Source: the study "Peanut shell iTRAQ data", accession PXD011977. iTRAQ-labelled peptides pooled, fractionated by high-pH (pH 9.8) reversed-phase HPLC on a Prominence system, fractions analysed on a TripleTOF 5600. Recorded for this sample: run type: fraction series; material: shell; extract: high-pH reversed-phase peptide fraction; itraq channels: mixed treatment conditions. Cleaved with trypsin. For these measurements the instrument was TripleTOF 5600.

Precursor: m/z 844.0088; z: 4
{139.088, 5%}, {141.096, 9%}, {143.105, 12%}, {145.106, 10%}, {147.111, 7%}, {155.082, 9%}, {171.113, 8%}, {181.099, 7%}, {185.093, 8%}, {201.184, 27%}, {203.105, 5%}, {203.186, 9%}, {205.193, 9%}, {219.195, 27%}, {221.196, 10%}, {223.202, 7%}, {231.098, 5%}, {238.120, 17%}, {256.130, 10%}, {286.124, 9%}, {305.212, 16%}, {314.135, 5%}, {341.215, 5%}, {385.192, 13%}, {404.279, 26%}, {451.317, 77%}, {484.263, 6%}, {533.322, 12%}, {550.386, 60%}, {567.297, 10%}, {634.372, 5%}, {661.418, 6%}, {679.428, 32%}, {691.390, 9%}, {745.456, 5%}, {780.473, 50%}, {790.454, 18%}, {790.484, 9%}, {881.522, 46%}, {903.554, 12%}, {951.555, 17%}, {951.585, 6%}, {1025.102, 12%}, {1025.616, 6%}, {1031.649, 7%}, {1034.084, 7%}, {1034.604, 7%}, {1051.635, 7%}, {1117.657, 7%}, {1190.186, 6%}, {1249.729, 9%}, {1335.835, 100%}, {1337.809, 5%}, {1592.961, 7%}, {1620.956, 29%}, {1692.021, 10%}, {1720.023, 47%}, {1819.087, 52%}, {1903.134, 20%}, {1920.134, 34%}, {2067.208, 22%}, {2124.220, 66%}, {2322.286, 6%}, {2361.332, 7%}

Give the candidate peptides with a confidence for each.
{"[iTRAQ8plex]-VETGVLK[iTRAQ8plex]PGMVVTFGPTGLTTEVK[iTRAQ8plex]": "very strong, 99%"}

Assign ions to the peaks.
451.317 y1; 550.386 y2; 679.428 y3; 780.473 y4; 881.522 y5; 1051.635 y7; 1249.729 y9; 404.279 b1; 533.322 b2; 634.372 b3; 691.390 b4; 790.454 b5; 903.554 b6; 1335.835 b7; 745.456 b9 2+; 1620.956 b10; 1720.023 b11; 1819.087 b12; 1920.134 b13; 2067.208 b14; 2124.220 b15; 1190.186 b18 2+; 661.418 y3-H2O; 1034.604 y7-NH3; 1903.134 b13-NH3; 1025.102 b14-H2O 2+; 2361.332 b18-H2O; 1592.961 a10; 1692.021 a11; 155.082 internal PG; 171.113 internal GL; 231.098 internal ET; 238.120 internal GPT-H2O; 256.130 internal GPT; 286.124 internal PGM; 385.192 internal PGMV; 305.212 whole tag

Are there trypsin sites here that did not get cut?
Missed sites: 0.

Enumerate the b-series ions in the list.
b1, b2, b3, b4, b5, b6, b7, b9, b10, b11, b12, b13, b14, b15 and b18.

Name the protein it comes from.
Elongation factor 1-alpha (Ahy_A09g041498, A0A445BD10), residues 264 to 287 (shared; other genes: 2).